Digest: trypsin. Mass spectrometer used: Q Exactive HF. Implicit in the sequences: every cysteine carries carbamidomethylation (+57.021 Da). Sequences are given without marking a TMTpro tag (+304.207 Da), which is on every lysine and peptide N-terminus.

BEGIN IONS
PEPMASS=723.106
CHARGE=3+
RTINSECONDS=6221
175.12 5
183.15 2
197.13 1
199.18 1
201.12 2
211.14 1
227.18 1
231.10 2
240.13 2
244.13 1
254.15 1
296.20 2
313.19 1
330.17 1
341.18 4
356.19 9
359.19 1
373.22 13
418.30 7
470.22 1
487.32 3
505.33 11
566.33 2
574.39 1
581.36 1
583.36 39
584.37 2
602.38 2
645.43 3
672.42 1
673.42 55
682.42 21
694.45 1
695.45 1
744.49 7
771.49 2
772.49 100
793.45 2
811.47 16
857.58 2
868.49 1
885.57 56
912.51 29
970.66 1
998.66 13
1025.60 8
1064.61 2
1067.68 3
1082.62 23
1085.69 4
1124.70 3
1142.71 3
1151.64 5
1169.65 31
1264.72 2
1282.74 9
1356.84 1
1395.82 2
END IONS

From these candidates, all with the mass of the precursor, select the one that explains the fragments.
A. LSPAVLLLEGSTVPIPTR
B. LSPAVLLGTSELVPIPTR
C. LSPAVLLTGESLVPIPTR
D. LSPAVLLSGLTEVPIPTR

Select D (LSPAVLLSGLTEVPIPTR).

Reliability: very strong
Matched peaks: y1 = 175.12 | PI-CO internal = 183.15 | VP internal = 197.13 | LL-CO internal = 199.18 | LS internal = 201.12 | PI internal = 211.14 | LL internal = 227.18 | TE internal = 231.10 | TEV internal = 330.17 | y3-NH3 = 356.19 | SGLT internal = 359.19 | y3 = 373.22 | b1 = 418.30 | b2-H2O = 487.32 | b2 = 505.33 | y5-NH3 = 566.33 | a3 = 574.39 | PAVLLS internal = 581.36 | y5 = 583.36 | b3-H2O = 584.37 | b3 = 602.38 | a4 = 645.43 | b4 = 673.42 | y6 = 682.42 | a5 = 744.49 | b5 = 772.49 | y7-H2O = 793.45 | y7 = 811.47 | a6 = 857.58 | b6 = 885.57 | y8 = 912.51 | a7 = 970.66 | b7 = 998.66 | y9 = 1025.60 | y10-H2O = 1064.61 | b8-H2O = 1067.68 | y10 = 1082.62 | b8 = 1085.69 | b9-H2O = 1124.70 | b9 = 1142.71 | y11-H2O = 1151.64 | y11 = 1169.65 | y12-H2O = 1264.72 | y12 = 1282.74 | b11 = 1356.84 | y13 = 1395.82